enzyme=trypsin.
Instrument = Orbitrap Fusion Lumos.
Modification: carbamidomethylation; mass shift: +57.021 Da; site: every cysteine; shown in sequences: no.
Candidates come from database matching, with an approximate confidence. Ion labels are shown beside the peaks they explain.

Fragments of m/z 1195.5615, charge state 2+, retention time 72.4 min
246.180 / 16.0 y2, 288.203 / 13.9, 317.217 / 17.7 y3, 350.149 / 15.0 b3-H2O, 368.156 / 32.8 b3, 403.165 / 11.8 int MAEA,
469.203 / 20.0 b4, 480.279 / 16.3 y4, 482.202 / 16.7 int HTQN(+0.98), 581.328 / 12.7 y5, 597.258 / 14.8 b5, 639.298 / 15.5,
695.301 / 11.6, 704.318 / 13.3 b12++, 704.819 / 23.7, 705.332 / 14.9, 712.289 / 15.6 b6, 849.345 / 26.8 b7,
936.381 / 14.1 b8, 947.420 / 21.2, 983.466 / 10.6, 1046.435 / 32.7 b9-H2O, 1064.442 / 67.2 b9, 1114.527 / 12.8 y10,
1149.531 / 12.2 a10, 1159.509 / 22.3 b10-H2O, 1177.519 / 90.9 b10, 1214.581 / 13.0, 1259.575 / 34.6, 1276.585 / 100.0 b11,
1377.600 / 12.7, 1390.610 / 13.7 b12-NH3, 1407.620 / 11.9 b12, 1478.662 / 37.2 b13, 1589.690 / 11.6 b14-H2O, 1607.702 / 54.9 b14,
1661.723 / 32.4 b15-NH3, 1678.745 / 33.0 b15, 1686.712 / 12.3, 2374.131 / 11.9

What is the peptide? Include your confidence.
TEHTQN(+0.98)HSQIVMAEAMTYAVK
Assignment confidence: 95%
Other candidates: none found

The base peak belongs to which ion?
m/z 1276.585 is assigned as b11, that is, the first 11 residues (TEHTQNHSQIV), charge 1+.

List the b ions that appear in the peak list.
b3, b4, b5, b6, b7, b8, b9, b10, b11, b12, b13, b14 and b15.

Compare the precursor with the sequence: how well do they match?
The calculated value is m/z 1195.5594, and the resulting error is +1.8 ppm.

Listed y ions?
y2, y3, y4, y5 and y10.